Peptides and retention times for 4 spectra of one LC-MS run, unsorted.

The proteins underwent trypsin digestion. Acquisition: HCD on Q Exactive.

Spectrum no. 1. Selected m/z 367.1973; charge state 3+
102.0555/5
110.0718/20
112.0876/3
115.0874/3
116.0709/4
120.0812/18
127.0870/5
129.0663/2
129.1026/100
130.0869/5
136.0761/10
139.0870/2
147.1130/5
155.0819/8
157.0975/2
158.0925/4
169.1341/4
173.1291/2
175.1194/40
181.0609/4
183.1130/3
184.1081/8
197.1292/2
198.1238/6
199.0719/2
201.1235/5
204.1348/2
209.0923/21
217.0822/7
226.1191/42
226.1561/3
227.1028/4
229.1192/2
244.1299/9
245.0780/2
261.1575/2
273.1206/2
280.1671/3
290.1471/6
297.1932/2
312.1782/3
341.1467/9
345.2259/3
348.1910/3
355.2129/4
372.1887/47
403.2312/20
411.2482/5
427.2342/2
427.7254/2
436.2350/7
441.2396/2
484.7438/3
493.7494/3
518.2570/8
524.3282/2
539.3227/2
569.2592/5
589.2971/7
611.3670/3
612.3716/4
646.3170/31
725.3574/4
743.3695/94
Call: IDKPGADLDR
Estimated confidence: 99%
Matched peaks: 112.0876 imm. R-NH3 | 127.0870 int PG-CO | 129.0663 int GA | 155.0819 int PG | 158.0925 y1-NH3 | 175.1194 y1 | 201.1235 a2 | 226.1191 int PGA | 226.1561 int KP | 229.1192 b2 | 244.1299 int DK | 273.1206 y2-NH3 | 290.1471 y2 | 341.1467 int PGAD | 372.1887 y7²⁺ | 403.2312 y3 | 427.2342 y8-H2O²⁺ | 427.7254 y8-NH3²⁺ | 436.2350 y8²⁺ | 484.7438 y9-H2O²⁺ | 493.7494 y9²⁺ | 518.2570 y4 | 569.2592 int PGADLD | 589.2971 y5 | 646.3170 y6 | 725.3574 y7-H2O | 743.3695 y7
Recorded at 27.2 min

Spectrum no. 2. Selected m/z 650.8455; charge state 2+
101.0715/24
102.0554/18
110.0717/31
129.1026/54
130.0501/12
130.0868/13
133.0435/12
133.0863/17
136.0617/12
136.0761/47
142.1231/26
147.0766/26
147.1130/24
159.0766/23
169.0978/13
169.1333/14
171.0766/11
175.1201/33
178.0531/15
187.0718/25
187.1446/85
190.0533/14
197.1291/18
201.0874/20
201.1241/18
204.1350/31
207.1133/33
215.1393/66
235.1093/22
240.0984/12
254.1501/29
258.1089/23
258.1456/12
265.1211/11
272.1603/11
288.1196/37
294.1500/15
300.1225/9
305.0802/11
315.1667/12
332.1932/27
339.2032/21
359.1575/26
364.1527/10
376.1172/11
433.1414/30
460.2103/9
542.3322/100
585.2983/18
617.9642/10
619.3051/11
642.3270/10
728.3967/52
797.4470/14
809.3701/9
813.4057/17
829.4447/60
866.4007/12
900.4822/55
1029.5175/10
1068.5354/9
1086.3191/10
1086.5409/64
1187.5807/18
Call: ITGEATGEPLQGK
Estimated confidence: 99%
Matched peaks: 101.0715 imm. Q | 102.0554 imm. E | 129.1026 y1-H2O | 130.0868 y1-NH3 | 147.1130 y1 | 159.0766 int TG | 187.0718 int GE | 187.1446 a2 | 197.1291 b2-H2O | 201.0874 int EA | 204.1350 y2 | 215.1393 b2 | 240.0984 int GEA-H2O | 254.1501 b3-H2O | 258.1089 int GEA | 272.1603 b3 | 288.1196 int TGE | 315.1667 y3-NH3 | 332.1932 y3 | 339.2032 int PLQ | 359.1575 int TGEA | 542.3322 y5 | 585.2983 y12-H2O²⁺ | 642.3270 parent-NH3²⁺ | 728.3967 y7 | 829.4447 y8 | 900.4822 y9 | 1029.5175 y10 | 1068.5354 y11-H2O | 1086.5409 y11 | 1187.5807 y12
Recorded at 31.6 min

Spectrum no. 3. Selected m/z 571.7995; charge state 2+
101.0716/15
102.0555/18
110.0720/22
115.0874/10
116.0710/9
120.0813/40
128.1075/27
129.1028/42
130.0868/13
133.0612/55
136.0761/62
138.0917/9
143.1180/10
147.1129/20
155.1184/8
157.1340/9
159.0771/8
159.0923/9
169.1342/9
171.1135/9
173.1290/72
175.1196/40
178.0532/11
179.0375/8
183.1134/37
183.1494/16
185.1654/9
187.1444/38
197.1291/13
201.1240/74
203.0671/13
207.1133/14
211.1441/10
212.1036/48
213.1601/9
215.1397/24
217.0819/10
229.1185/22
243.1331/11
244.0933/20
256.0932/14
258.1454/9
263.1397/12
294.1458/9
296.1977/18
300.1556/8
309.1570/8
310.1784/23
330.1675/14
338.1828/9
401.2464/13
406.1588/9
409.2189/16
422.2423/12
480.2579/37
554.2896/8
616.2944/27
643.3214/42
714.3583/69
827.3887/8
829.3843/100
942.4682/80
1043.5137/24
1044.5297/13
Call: VTLDAYAAYR
Estimated confidence: 99%
Matched peaks: 136.0761 imm. Y | 173.1290 a2 | 175.1196 y1 | 183.1134 b2-H2O | 187.1444 int TL-CO | 197.1291 int TL-H2O | 201.1240 b2 | 215.1397 int TL | 229.1185 int LD | 296.1977 b3-H2O | 300.1556 int LDA | 330.1675 int TLD | 338.1828 y2 | 409.2189 y3 | 480.2579 y4 | 643.3214 y5 | 714.3583 y6 | 829.3843 y7 | 942.4682 y8 | 1043.5137 y9
Recorded at 50.6 min

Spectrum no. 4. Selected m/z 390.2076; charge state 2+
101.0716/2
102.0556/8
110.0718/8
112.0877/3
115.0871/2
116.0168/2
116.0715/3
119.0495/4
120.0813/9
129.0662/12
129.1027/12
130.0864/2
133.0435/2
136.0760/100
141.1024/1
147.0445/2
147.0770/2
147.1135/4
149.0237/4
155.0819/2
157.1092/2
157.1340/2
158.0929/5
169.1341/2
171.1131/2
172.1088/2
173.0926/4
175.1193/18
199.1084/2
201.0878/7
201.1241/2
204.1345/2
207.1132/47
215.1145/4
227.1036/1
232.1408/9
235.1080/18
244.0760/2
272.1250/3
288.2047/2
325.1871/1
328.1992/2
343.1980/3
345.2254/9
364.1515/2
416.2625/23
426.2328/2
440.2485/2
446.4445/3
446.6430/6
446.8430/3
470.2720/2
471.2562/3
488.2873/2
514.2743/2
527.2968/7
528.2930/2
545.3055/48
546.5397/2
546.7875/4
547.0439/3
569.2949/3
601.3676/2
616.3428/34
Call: YAEAIGR
Estimated confidence: 99%
Matched peaks: 102.0556 imm. E | 112.0877 imm. R-NH3 | 136.0760 imm. Y | 157.1092 y1-H2O | 158.0929 y1-NH3 | 171.1131 int IG | 173.0926 int AE-CO | 175.1193 y1 | 201.0878 int AE | 207.1132 a2 | 215.1145 y2-NH3 | 232.1408 y2 | 235.1080 b2 | 272.1250 int AEA | 328.1992 y3-NH3 | 345.2254 y3 | 364.1515 b3 | 416.2625 y4 | 527.2968 y5-H2O | 545.3055 y5 | 616.3428 y6
Recorded at 26.9 min